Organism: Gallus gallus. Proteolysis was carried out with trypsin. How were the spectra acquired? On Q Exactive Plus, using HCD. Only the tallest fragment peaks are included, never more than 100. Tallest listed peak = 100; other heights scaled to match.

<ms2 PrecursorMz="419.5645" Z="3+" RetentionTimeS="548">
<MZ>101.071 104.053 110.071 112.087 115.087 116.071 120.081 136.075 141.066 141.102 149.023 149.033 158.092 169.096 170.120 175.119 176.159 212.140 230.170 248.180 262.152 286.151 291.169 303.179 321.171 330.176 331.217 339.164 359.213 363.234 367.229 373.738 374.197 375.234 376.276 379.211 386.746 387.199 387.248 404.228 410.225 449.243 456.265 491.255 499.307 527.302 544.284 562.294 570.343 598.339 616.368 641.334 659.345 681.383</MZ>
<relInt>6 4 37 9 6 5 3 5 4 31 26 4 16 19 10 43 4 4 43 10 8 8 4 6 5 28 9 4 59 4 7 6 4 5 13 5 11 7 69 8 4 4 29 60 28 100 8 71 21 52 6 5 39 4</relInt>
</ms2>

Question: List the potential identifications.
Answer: (+229.16)-EPAAPASTQR (high)

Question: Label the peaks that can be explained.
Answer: 175.119: y1, 303.179: y2, 404.228: y3, 491.255: y4, 562.294: y5, 659.345: y6, 330.176: y6^2, 359.213: b1, 456.265: b2, 527.302: b3, 598.339: b4, 158.092: y1-NH3, 286.151: y2-NH3, 387.199: y3-NH3, 544.284: y5-H2O, 641.334: y6-H2O, 321.171: y6-H2O^2, 331.217: a1, 499.307: a3, 570.343: a4, 141.102: internal PA-CO, 169.096: internal PA, 101.071: imm. Q, 112.087: imm. R-NH3, 230.170: intact tag

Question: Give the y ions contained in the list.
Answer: y1, y2, y3, y4, y5 and y6.

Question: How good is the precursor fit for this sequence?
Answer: Calc. m/z 419.5647, error -0.5 ppm.

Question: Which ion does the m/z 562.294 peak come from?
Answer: m/z 562.294 corresponds to y5, i.e. the last 5 residues (ASTQR), charge 1+.

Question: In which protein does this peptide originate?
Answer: LIM and SH3 domain protein 1 (LASP1, A0A8V1AAK7), residues 185 to 194.